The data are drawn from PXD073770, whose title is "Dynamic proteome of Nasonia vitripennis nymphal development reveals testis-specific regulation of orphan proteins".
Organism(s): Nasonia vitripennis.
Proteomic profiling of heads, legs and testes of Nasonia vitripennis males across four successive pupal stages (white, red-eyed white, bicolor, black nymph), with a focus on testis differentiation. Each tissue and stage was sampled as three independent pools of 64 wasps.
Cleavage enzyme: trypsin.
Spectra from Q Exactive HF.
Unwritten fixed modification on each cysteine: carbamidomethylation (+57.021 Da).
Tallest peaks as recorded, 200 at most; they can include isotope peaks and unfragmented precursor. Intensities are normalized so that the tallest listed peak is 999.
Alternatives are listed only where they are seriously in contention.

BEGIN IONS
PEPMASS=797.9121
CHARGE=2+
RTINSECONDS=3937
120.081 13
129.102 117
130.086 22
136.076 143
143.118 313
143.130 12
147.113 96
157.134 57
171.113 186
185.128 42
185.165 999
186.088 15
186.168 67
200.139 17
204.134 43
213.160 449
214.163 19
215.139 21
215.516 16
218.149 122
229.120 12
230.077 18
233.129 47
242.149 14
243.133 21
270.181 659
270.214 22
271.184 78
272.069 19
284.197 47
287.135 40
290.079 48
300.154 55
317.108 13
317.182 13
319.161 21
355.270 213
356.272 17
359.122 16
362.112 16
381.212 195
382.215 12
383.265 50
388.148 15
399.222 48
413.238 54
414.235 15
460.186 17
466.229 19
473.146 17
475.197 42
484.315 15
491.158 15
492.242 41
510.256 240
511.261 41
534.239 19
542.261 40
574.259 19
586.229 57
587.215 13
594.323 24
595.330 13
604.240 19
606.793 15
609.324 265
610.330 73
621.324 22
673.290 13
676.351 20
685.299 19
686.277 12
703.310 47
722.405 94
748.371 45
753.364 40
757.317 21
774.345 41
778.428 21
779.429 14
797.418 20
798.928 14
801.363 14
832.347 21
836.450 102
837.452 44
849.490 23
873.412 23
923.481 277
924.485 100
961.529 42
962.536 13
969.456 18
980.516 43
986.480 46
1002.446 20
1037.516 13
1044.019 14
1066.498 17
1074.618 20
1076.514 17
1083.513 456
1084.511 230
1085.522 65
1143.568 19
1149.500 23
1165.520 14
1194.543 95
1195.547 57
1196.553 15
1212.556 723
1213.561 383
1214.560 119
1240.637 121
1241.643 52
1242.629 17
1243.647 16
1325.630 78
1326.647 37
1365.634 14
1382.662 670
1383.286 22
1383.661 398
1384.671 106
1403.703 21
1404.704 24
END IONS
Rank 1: VIGIECSNIVEYAK, 99%
Calculated mass: 1593.8072 Da | Backbone bonds with an ion: 13 of 13 | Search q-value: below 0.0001
Peaks accounted for: a2 = 185.165; y10 = 1212.556; y12 = 1382.662; b3 = 270.181; y9 = 1083.513; b2 = 213.160; y12+i = 1383.661; y10+i = 1213.561; int. IG-CO = 143.118; y8 = 923.481; y5 = 609.324; y4 = 510.256; y9+i = 1084.511; a4 = 355.270; y3 = 381.212; int. IG = 171.113; imm(Y) = 136.076; y2 = 218.149; y10+2i = 1214.560; y1-H2O = 129.102; y12+2i = 1384.671; y7 = 836.450; y8+i = 924.485; y1 = 147.113; y10-H2O = 1194.543; y6 = 722.405; y11 = 1325.630; b3+i = 271.184; y5+i = 610.330; a2+i = 186.168; y9+2i = 1085.522; y10-H2O+i = 1195.547; int. GIE = 300.154; int. IGIE = 413.238; b4 = 383.265; int. EC = 290.079; int. IGI = 284.197; y13²⁺ = 748.371; y7+i = 837.452; int. CSNI = 475.197; y4-H2O = 492.242; y4+i = 511.261; y9²⁺ = 542.261; b8 = 873.412; y1-NH3 = 130.086; int. IE-CO = 215.139; int. IE = 243.133; int. EC-H2O = 272.069; b2+i = 214.163; int. GIEC = 460.186; y2-H2O = 200.139; a4+i = 356.272; int. CSN = 362.112; int. ECSN = 491.158; int. SNIV = 414.235; y10-H2O+2i = 1196.553; y12-NH3 = 1365.634; int. VE = 229.120; y3+i = 382.215
Probable co-eluting peptide: LAGGSDAQTGQYPYMAAIKFDGK/3 at m/z 797.05, with b2 = 185.128; y2 = 204.134; b3 = 242.149; y3 = 319.161; y4 = 466.229; y5 = 594.323; y9 = 980.516; y11 = 1240.637; y12 = 1403.703